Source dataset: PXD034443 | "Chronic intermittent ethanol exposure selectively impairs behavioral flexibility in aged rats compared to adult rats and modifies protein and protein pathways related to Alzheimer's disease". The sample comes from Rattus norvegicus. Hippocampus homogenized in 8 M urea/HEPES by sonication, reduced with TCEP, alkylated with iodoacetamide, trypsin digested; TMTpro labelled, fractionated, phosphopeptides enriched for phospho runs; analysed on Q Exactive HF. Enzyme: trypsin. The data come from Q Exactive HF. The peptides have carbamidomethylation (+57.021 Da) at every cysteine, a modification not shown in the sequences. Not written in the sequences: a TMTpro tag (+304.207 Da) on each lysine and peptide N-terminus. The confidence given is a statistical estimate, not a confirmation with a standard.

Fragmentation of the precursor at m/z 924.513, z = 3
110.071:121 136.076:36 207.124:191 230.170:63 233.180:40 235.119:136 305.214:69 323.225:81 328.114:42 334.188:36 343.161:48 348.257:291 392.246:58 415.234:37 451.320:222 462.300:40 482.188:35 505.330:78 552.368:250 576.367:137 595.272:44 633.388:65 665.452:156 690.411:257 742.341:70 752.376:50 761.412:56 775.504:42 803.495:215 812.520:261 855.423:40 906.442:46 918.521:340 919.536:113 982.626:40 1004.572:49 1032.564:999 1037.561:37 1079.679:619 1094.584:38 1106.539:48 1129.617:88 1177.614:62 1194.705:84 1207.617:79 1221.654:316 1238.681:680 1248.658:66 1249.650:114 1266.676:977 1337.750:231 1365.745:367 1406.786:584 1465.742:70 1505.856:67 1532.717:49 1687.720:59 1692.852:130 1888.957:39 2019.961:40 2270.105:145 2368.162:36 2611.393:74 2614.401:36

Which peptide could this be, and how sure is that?
SIAGGIDNPHVPDDPGIFITK
Estimated probability: 99%

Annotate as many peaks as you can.
H immonium at 110.071, int(PH-CO) at 207.124, int(PH) at 235.119, whole tag at 305.214, int(PDD) at 328.114, int(PHV) at 334.188, int(IDN) at 343.161, b1 at 392.246, int(PGIF) at 415.234, y1 at 451.320, int(PDDPG) at 482.188, b2 at 505.330, y2 at 552.368, b3 at 576.367, int(PDDPGI) at 595.272, b4 at 633.388, y3 at 665.452, b5 at 690.411, a6 at 775.504, b6 at 803.495, y4 at 812.520, b7 at 918.521, y6 at 982.626, a8 at 1004.572, b8 at 1032.564, y7 at 1079.679, b9 at 1129.617, y8 at 1194.705, a10 at 1238.681, b10-H2O at 1248.658, b10-NH3 at 1249.650, b10 at 1266.676, a11 at 1337.750, b11 at 1365.745, y10 at 1406.786, y11 at 1505.856, b14 at 1692.852

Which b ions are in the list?
b1, b2, b3, b4, b5, b6, b7, b8, b9, b10, b11 and b14.